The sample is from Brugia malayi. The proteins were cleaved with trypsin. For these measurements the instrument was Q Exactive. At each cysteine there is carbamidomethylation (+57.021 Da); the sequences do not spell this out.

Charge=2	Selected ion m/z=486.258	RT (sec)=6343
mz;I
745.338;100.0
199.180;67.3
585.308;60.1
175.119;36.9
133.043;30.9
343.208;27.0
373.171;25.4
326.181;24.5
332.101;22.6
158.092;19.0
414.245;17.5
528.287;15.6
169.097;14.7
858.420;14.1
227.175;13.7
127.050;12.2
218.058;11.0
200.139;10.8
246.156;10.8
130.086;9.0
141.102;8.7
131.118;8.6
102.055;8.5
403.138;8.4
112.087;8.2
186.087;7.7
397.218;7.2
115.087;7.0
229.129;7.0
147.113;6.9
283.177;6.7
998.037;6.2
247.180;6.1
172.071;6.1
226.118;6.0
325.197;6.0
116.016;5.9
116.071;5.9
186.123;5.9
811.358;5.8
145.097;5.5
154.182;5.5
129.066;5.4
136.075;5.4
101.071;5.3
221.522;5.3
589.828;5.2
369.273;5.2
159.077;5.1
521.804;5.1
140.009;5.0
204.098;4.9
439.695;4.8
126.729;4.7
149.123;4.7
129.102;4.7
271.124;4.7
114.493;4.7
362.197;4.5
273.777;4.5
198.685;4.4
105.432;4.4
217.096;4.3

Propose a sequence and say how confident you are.
LLCGNAPAR (0.99)

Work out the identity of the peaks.
112.087 imm R-NH3
133.043 imm C(cam)
141.102 internal-AP-CO
158.092 y1-NH3
169.097 internal-AP
172.071 internal-GN
175.119 y1
186.087 internal-NA
199.180 a2
218.058 internal-CG
227.175 b2
229.129 y2-NH3
246.156 y2
325.197 y3-H2O
326.181 y3-NH3
332.101 internal-CGN
343.208 y3
373.171 y7++
397.218 y4-NH3
403.138 internal-CGNA
414.245 y4
528.287 y5
585.308 y6
745.338 y7
858.420 y8